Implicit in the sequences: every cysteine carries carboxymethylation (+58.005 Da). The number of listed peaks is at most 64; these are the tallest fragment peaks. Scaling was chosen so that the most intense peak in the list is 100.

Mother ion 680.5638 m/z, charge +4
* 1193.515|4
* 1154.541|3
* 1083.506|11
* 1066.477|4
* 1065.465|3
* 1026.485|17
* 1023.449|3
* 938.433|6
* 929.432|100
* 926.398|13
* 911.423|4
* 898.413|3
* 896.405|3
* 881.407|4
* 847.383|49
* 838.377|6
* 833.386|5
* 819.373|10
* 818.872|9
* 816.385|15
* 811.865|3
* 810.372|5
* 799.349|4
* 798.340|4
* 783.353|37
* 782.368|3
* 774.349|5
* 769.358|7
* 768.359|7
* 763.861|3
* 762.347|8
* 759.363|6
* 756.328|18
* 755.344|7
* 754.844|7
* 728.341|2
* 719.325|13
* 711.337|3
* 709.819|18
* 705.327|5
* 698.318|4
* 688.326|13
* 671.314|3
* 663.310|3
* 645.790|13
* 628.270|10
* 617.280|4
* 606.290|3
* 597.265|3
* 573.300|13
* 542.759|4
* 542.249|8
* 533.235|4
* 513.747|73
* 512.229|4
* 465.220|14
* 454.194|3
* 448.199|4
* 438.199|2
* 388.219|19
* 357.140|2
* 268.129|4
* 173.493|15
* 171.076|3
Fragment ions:
388.219 → y4
573.300 → y6
688.326 → y7
759.363 → y8
816.385 → y9
929.432 → y10
465.220 → y10^2
1026.485 → y11
513.747 → y11^2
1083.506 → y12
1154.541 → y13
763.861 → y17^2
769.358 → y25^3
756.328 → b8
926.398 → b10
1023.449 → b11
512.229 → b11^2
1193.515 → b13
597.265 → b13^2
645.790 → b14^2
709.819 → b16^2
783.353 → b17^2
818.872 → b18^2
847.383 → b19^2
911.423 → y10-H2O
1066.477 → y12-NH3
774.349 → b17-H2O^2
838.377 → b19-H2O^2
1065.465 → b24-NH3^2
171.076 → int(P(ox)G)
268.129 → int(P(ox)GP)
357.140 → int(AP(ox)GD)
438.199 → int(P(ox)GPP(ox)G)
454.194 → int(PP(ox)GAD)
628.270 → int(P(ox)GDRGE)
819.373 → b18^2 isotope
Assignment: GAP(ox)GDRGEP(ox)GPP(ox)GPAGFAGPP(ox)GADGQP(ox)GAK, 65%
Neutral mass: 2718.226 Da

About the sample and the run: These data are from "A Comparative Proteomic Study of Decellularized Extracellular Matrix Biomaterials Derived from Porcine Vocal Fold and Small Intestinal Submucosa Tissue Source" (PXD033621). The sample material stems from Sus scrofa. Sample conditions: material: small intestinal submucosa; treatment: decellularized (commercial). Enzymatic digestion was performed using trypsin. Spectra were acquired on Orbitrap Fusion.